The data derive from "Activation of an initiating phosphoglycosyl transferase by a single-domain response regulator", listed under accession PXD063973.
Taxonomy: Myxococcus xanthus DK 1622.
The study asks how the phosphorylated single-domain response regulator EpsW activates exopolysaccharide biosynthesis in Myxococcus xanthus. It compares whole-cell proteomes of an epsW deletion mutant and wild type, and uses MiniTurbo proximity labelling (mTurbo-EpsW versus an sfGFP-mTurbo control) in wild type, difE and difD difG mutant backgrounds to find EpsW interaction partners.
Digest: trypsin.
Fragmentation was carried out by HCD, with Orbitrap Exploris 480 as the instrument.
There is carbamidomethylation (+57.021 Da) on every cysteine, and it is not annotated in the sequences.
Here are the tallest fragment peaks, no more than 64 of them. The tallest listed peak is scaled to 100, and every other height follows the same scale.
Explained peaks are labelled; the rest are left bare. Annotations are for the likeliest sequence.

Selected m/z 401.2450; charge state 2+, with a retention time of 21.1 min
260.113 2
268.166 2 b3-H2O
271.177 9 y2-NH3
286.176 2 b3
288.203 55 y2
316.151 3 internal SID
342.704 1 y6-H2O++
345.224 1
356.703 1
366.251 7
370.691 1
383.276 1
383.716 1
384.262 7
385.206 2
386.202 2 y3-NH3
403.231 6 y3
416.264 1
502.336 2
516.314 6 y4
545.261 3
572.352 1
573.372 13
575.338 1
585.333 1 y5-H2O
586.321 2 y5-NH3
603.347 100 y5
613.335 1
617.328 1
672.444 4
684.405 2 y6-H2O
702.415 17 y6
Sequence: VVSIDLR - 99%
Chemical formula: C35H64N10O11
Error: -0.2 ppm
Intensity explained: 80%
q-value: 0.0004
Source protein: 7-cyano-7-deazaguanine synthase (queC, Q1CYI2)
Protein positions: 61-67
Taxon: Myxococcus xanthus
Observed mass: 800.475 Da
Residues the ladder does not order: L6-R7